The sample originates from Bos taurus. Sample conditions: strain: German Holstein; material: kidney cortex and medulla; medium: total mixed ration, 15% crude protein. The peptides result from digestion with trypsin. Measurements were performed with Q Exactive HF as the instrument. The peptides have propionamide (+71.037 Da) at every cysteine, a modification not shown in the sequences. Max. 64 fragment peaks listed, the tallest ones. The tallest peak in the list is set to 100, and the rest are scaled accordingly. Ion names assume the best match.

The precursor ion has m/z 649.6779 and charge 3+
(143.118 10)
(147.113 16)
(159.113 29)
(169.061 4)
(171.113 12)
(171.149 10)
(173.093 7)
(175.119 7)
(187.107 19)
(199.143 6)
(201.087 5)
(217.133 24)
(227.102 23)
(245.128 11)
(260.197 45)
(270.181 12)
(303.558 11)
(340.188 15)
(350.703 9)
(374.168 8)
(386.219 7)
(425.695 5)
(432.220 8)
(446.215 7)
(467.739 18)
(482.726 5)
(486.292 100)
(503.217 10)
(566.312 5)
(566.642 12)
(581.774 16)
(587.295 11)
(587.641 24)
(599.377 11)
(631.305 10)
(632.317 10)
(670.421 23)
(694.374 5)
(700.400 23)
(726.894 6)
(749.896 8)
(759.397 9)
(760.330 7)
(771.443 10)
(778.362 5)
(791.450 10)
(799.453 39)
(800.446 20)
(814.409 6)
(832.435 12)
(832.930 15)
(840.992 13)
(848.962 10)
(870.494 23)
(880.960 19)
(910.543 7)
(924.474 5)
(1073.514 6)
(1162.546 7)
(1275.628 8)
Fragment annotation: y1+ = 147.113; y2+ = 260.197; y4+ = 486.292; y5+ = 599.377; y7+ = 799.453; y8+ = 870.494; y12++ = 694.374; y14++ = 832.435; y15++ = 880.960; y15+++ = 587.641; y16++ = 924.474; b2+ = 187.107; b8++ = 482.726; y13-H2O++ = 749.896; y15-CH4SO++ = 848.962; a2+ = 159.113; int AE-CO = 173.093; int AE = 201.087; int PF-CO = 217.133; int PE = 227.102; int PF = 245.128; int IPE = 340.188; int PFE = 374.168; int PFEE = 503.217; int PFEEK = 631.305; y14++ isotope = 832.930
Peptide matches:
- VSPFEEKM(+15.99)IAEAIPELK [0.99]
Modified residues: oxidation on M8 | Chemical formula: C88H143N19O28S | Theoretical neutral mass: 1946.0071 Da | Error: +2.5 ppm | Backbone bonds with an ion: 11 of 16 | Protein: Malate dehydrogenase, mitochondrial (MDH2, Q32LG3) | Location: 308-324 | Organism: Bos taurus